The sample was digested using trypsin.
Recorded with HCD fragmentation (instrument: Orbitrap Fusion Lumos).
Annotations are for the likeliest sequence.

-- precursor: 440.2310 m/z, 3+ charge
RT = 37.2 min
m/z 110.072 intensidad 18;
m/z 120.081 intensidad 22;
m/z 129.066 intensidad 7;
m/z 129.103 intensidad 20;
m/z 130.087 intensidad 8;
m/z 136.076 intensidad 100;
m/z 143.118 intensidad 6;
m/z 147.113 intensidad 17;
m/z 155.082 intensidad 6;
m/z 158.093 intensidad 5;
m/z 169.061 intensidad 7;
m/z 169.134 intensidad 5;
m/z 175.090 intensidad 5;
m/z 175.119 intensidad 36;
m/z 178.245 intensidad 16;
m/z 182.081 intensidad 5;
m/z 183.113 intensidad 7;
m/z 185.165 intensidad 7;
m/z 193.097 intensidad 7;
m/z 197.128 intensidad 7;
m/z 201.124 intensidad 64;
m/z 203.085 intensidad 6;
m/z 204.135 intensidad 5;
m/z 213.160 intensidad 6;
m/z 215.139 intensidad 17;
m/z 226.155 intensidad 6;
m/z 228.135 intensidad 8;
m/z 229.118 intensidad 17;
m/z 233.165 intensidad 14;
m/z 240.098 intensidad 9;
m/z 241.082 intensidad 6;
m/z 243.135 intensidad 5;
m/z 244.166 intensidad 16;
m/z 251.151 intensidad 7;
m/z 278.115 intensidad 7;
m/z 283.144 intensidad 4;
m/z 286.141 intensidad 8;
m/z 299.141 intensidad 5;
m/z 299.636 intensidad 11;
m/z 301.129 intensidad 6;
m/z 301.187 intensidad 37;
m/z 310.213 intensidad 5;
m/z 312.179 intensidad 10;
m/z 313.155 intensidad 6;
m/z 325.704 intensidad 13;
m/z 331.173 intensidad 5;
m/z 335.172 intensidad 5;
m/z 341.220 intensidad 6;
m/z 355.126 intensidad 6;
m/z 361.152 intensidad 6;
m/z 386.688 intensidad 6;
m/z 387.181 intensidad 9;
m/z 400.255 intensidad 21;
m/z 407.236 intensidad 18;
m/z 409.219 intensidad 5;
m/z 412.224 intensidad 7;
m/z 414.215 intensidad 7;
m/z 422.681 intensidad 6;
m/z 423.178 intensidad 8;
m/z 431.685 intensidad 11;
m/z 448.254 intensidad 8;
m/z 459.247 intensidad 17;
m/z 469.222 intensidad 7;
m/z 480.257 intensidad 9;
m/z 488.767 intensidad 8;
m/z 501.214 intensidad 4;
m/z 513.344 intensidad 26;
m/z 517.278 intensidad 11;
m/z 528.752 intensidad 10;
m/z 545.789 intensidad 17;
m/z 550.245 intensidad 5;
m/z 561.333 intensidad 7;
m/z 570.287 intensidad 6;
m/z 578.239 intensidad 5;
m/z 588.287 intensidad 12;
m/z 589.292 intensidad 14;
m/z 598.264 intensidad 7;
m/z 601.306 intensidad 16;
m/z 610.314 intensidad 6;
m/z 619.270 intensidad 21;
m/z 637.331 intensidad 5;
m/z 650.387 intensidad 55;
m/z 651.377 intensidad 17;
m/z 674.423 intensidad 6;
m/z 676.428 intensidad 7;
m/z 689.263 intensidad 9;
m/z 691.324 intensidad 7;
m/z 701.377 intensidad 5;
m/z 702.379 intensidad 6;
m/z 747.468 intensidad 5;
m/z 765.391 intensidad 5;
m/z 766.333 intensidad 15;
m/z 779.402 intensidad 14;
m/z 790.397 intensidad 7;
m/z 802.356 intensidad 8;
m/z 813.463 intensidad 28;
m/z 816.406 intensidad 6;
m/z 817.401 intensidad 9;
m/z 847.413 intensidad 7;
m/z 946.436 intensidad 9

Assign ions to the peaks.
H immonium at 110.07; y1-H2O at 129.10; y1-NH3 at 130.09; Y immonium at 136.08; y1 at 147.11; GP internal at 155.08; LV-CO internal at 185.17; a2 at 201.12; LV internal at 213.16; y2-H2O at 226.16; b2 at 229.12; y2 at 244.17; HL internal at 251.15; GGY internal at 278.12; b3 at 286.14; YH internal at 301.13; y3 at 301.19; y6 2+ at 325.70; y4 at 400.26; y7 2+ at 407.24; YHL internal at 414.22; y8-NH3 2+ at 480.26; y8 2+ at 488.77; y5 at 513.34; y9 2+ at 517.28; y10 2+ at 545.79; y11-H2O 2+ at 601.31; y11 2+ at 610.31; y7 at 813.46

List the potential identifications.
VEGGYYHLVGPK
Match probability: 99%
Runners-up: none in contention
Likely co-fragmented peptide: LEQEDLEFHR/3 at m/z 439.21, with y1 at 175.12; b2 at 243.14; y2 at 312.18; y3 at 459.25; y4 at 588.29; y5 at 701.38; y6 at 816.41